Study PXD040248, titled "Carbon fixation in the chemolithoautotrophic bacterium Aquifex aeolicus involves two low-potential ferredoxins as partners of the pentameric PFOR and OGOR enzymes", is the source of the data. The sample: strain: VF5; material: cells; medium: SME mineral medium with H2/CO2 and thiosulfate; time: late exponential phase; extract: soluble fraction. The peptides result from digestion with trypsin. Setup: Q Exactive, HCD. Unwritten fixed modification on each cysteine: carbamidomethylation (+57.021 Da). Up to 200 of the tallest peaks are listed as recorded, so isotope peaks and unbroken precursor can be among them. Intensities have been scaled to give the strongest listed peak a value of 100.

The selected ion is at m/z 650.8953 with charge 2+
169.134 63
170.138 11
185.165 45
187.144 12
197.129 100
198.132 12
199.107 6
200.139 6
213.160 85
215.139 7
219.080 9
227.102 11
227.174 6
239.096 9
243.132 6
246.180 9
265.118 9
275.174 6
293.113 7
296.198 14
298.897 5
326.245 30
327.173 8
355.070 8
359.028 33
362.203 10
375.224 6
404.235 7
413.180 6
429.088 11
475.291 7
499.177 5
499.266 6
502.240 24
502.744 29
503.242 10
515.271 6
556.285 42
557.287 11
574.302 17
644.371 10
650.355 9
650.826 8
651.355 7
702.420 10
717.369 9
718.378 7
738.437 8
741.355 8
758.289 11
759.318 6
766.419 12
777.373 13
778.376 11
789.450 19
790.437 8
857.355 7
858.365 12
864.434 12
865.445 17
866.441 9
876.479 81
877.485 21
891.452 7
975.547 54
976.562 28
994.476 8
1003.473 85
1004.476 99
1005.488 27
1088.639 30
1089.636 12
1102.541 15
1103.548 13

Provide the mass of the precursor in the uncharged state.
1299.776 Da. Working: subtract the proton mass 1.00728 from the m/z, then multiply by 2.

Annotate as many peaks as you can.
y(3) = 275.174; y(4) = 362.203; y(5) = 475.291; y(8) = 702.420; y(9) = 789.450; y(10) = 876.479; y(11) = 975.547; y(12) = 1088.639; b(2) = 213.160; b(3) = 326.245; y(2)-H2O = 200.139; a(2) = 185.165; y(10) 13C = 877.485; y(12) 13C = 1089.636

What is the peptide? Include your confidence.
VLIVSSGAVLSGAK, very strong
Likely interfering peptide: VPVPEWSEEVK, charge 2, m/z 649.83; its peaks: b(2) = 197.129; y(2) = 246.180; b(3) = 296.198; y(3) = 375.224; y(8) = 1003.473; y(9) = 1102.541